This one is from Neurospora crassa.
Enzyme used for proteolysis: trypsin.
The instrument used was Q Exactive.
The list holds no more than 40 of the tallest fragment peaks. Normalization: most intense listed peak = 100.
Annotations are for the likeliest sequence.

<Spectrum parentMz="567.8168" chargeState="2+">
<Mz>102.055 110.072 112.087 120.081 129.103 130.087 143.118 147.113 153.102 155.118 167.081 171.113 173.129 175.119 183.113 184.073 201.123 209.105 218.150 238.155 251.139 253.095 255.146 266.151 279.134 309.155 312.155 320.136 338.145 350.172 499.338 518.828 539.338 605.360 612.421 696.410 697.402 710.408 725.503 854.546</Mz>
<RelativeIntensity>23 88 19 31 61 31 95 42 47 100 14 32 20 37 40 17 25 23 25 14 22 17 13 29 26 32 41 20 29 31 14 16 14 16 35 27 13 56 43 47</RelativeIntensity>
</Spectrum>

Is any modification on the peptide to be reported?
Yes, report phosphorylation on S1.

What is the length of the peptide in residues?
It has 9 residues.

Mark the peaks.
147.113 y1 +K; 499.338 y4 +RPV; 612.421 y5 +L; 725.503 y6 +L; 854.546 y7 +E; 129.103 y1-H2O; 130.087 y1-NH3; 183.113 b2-H3PO4; 312.155 b3-H3PO4; 253.095 a2; 518.828 parent-H3PO4²⁺; 102.055 E immonium; 112.087 R-NH3 immonium

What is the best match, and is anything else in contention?
S[+79.9663]IELLRPVK
Confidence in the match: very strong, 99%